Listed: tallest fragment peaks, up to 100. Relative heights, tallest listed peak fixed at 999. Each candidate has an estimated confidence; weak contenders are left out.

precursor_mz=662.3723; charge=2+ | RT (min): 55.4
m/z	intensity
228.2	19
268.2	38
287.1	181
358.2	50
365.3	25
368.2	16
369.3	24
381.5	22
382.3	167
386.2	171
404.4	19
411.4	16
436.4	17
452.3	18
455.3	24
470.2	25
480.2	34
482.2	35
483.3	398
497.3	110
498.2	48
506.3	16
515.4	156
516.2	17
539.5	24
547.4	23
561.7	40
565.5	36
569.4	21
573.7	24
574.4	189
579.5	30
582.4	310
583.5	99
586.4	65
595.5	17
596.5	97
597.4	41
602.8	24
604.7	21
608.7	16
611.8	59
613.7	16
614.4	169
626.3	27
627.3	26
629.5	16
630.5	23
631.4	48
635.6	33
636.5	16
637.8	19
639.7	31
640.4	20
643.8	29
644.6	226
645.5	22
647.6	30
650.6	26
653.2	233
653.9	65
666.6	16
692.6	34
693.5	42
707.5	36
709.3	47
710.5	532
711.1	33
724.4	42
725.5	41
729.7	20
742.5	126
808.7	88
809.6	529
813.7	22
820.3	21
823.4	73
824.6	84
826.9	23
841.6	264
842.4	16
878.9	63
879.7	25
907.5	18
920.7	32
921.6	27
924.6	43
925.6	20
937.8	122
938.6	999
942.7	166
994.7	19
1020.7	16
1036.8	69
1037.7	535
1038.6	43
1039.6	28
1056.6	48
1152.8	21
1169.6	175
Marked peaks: y3 +NIK[+8.0142] = 382.3, y4 +T = 483.3, y5 +V = 582.4, y6 +Q = 710.5, y7 +V = 809.6, y8 +E = 938.6, y9 +V = 1037.7, b3 +TGQ = 287.1, b4 +V = 386.2, b5 +E = 515.4, b6 +V = 614.4, b7 +Q = 742.5, b8 +V = 841.6, b9 +T = 942.7, b10 +N = 1056.6, b11 +I = 1169.6, y3-NH3 = 365.3, y6-NH3 = 693.5, y8-H2O = 920.7, y10-H2O++ = 574.4, b4-NH3 = 369.3, b5-H2O = 497.3, b6-H2O = 596.5, b7-H2O = 724.4, b8-H2O = 823.4, b8-NH3 = 824.6, b9-H2O = 924.6, a4 = 358.2, a6 = 586.4, b5 isotope = 516.2, y5 isotope = 583.5, b8 isotope = 842.4
Ranked matches:
1. TGQVEVQVTNIK[+8.0142], 99%
Monoisotopic mass: 1322.7285 Da | Mass error: +1.1 ppm | Share of listed intensity explained: 70% | Cleavages seen: 9 of 11 | Species: Staphylococcus aureus | Measured neutral mass: 1322.730 Da | Order taken from the database: T1-Q3

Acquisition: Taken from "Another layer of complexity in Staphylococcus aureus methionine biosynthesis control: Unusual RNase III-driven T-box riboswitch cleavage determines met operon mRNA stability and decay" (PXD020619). The specimen is from Staphylococcus aureus subsp. aureus str. Newman. Proteolysis was carried out with trypsin. Precursors were fragmented using CID. Low-resolution MS/MS; allow 0.5 m/z on fragment masses.